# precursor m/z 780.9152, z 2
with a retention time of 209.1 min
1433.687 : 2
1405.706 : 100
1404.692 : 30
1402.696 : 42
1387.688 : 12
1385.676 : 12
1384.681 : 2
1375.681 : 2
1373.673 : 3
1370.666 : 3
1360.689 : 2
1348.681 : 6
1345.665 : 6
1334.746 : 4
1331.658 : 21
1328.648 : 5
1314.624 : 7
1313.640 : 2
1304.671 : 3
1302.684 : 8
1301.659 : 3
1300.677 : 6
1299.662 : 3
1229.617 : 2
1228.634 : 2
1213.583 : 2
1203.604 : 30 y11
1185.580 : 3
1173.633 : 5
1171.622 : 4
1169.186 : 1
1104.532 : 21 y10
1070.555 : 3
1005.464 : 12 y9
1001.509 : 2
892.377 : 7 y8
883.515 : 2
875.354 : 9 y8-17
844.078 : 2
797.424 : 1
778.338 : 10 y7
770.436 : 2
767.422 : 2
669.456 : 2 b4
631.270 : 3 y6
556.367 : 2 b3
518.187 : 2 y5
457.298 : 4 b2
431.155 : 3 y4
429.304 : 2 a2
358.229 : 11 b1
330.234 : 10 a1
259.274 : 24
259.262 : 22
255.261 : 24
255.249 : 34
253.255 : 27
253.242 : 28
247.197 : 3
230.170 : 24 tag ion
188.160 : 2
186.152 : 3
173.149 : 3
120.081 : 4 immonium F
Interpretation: [TMT6plex]-QVVLNFLSGFEG with a sodium ion in place of a proton (+21.982 Da) (unlocalised) - 90%

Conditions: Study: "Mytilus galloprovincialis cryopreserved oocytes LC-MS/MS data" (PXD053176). Organism: Mytilus galloprovincialis. The sample: material: oocytes; multiplexed conditions: seawater control, DMSO 1.5 M, ethylene glycol 1.5 M, each cryoprotectant with flash freezing or monitored slow freezing; fraction: 7. Protease used: trypsin. Measured on LTQ Orbitrap Elite.